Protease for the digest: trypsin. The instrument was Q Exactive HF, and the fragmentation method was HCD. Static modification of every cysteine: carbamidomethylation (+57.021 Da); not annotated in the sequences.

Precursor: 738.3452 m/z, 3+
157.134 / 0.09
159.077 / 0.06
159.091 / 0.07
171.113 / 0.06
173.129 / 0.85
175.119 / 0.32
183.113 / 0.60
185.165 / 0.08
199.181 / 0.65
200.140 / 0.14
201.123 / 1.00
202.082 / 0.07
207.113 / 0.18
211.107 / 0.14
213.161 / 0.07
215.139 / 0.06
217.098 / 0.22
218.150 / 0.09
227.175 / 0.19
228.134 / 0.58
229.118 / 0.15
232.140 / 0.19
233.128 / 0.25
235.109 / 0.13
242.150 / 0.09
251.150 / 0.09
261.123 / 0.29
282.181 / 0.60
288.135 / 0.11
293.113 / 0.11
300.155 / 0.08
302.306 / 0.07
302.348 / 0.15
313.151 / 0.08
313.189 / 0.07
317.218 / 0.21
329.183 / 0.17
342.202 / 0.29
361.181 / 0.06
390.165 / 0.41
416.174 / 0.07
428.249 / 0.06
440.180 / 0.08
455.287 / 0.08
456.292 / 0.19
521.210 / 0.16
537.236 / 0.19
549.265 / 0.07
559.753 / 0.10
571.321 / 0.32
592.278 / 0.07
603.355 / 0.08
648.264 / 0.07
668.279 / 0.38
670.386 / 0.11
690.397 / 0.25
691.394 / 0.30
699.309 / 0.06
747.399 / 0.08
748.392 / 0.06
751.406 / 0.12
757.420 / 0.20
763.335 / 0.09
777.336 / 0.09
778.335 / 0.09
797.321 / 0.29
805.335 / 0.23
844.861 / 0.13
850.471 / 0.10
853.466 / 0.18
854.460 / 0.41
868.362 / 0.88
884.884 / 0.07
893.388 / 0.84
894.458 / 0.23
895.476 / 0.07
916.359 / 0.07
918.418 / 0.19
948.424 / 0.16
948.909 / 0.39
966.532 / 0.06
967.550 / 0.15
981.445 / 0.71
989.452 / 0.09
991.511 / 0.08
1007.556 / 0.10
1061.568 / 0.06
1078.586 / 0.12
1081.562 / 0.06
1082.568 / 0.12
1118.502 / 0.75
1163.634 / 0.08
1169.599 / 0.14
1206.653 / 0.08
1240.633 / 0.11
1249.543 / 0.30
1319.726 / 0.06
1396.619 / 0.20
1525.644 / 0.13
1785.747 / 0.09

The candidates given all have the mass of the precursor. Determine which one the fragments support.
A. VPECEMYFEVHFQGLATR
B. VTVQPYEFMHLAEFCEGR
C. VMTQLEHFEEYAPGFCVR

It's B: VTVQPYEFMHLAEFCEGR.

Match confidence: 99%
Fragment ions: 173.129 = a2, 175.119 = y1, 183.113 = b2-H2O, 200.140 = internal VQ-CO, 201.123 = b2, 228.134 = internal VQ, 232.140 = y2, 233.128 = internal PY-CO, 251.150 = internal HL, 261.123 = internal PY, 282.181 = b3-H2O, 293.113 = internal YE, 329.183 = internal TVQ, 361.181 = y3, 390.165 = y6-H2O²⁺, 416.174 = internal FMH, 428.249 = b4, 440.180 = internal YEF, 521.210 = y4, 537.236 = internal PYEF, 559.753 = y9²⁺, 668.279 = y5, 763.335 = y12²⁺, 797.321 = y6, 805.335 = internal PYEFMH, 844.861 = y13²⁺, 868.362 = y7, 884.884 = y14-NH3²⁺, 893.388 = y14²⁺, 918.418 = b15-NH3²⁺, 948.424 = y15-H2O²⁺, 948.909 = y15-NH3²⁺, 981.445 = y8, 1118.502 = y9, 1249.543 = y10, 1396.619 = y11, 1525.644 = y12, 1785.747 = y14
Further peaks fit a co-eluting peptide: FSASDLYSFPALR (2+, m/z 737.37): 235.109 = b2, 456.292 = y4, 603.355 = y5, 966.532 = y8, 1081.562 = y9